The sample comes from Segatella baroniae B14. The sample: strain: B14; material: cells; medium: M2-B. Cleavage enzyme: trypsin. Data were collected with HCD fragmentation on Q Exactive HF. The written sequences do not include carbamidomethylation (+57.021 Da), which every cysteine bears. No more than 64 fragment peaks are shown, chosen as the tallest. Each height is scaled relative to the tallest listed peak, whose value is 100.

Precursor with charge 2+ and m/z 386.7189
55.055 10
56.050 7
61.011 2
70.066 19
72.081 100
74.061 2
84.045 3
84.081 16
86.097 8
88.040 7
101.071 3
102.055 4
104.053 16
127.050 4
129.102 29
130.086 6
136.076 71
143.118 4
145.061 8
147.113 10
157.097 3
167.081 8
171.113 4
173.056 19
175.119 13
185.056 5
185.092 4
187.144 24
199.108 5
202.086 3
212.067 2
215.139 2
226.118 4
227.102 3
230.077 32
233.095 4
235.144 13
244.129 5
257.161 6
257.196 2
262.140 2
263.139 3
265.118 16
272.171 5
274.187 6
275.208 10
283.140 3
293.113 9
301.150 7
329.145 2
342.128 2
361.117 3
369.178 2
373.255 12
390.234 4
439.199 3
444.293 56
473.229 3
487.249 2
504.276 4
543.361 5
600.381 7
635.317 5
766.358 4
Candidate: DGGVAVVR
Est. probability: 99%
Formula: C32H57N11O11; Calculated mass: 771.4239 Da; Mass error: -0.8 ppm; Bonds covered: 6 of 7; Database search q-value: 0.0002; Source protein: Uncharacterized protein (PBR_1688, D8DVT0); Residues: 131-138; Species: Segatella baroniae; Order not fixed by the main ion series: D1-G2
Fragment assignments: 72.081 (immonium V) | 88.040 (a1) | 129.102 (int. GV-CO) | 143.118 (int. VA-CO) | 145.061 (a2) | 157.097 (int. GV) | 171.113 (int. VA) | 173.056 (b2) | 175.119 (y1) | 212.067 (b3-H2O) | 230.077 (b3) | 257.161 (y2-NH3) | 274.187 (y2) | 301.150 (a4) | 329.145 (b4) | 373.255 (y3) | 444.293 (y4) | 543.361 (y5) | 600.381 (y6)